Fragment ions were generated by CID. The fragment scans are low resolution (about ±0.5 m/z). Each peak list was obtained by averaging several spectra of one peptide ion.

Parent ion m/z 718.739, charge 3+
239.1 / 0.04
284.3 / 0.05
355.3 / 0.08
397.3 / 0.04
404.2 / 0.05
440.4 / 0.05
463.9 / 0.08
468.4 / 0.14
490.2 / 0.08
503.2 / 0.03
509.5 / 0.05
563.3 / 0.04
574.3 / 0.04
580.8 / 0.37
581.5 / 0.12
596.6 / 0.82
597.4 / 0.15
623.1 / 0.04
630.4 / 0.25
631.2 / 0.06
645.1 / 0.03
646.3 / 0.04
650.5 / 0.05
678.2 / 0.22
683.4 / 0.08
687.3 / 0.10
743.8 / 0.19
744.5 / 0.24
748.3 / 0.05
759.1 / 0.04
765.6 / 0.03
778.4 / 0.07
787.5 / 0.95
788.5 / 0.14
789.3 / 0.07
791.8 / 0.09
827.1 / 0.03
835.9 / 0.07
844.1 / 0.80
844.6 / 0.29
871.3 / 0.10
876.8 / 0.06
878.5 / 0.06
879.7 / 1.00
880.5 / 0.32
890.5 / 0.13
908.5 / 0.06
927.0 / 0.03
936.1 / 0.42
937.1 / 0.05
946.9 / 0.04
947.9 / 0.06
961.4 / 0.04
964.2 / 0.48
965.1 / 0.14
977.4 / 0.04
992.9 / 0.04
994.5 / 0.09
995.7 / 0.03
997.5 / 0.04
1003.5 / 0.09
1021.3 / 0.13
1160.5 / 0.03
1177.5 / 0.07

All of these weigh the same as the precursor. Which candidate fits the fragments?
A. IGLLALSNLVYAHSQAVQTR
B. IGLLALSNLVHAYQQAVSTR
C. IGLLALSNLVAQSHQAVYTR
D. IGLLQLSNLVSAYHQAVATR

Option A.

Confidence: high, 99%
Assignments:
- b3, 284.3
- b4, 397.3
- y3, 404.2
- y8++, 463.9
- b5, 468.4
- y5, 574.3
- y10++, 580.8
- b6, 581.5
- y11++, 630.4
- b7-H2O, 650.5
- y12-H2O++, 678.2
- b13++, 683.4
- y12++, 687.3
- y13++, 743.8
- b8-NH3, 765.6
- y14++, 787.5
- y15++, 844.1
- b9-NH3, 878.5
- y16++, 879.7
- y8-H2O, 908.5
- y17++, 936.1
- y18++, 992.9
- b10, 994.5
- y9, 997.5
- y19++, 1021.3
- y10, 1160.5